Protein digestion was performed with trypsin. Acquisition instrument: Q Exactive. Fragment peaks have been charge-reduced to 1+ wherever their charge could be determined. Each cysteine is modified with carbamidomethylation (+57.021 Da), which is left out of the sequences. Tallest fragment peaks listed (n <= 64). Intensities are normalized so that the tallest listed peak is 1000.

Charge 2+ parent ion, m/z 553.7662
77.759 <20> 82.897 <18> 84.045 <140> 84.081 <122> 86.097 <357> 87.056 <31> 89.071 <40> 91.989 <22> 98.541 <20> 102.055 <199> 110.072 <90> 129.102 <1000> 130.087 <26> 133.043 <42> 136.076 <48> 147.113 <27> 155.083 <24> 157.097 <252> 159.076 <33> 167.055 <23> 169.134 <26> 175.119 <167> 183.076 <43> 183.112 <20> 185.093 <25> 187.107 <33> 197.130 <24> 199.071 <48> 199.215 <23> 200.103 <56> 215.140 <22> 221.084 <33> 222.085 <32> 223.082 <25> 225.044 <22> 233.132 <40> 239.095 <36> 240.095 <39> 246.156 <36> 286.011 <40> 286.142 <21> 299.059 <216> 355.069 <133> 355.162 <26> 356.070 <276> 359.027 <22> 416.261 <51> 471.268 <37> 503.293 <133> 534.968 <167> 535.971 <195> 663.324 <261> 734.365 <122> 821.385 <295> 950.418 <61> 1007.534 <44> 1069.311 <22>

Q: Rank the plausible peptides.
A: GVESACSGIAR
Est. probability: 99%

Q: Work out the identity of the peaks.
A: 129.10 a2, 86.10 imm L/I, 821.39 y8, 663.32 y6, 157.10 b2, 102.06 imm E, 175.12 y1, 84.05 imm E-H2O, 503.29 y5, 734.37 y7, 416.26 y4, 133.04 imm C(cam), 246.16 y2, 159.08 internal SA, 355.16 b4-H2O, 286.14 b3

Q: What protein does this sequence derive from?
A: ATP synthase subunit c (atpE, A0A521G065), residues 31 to 41.

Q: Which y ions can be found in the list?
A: y1, y2, y4, y5, y6, y7 and y8.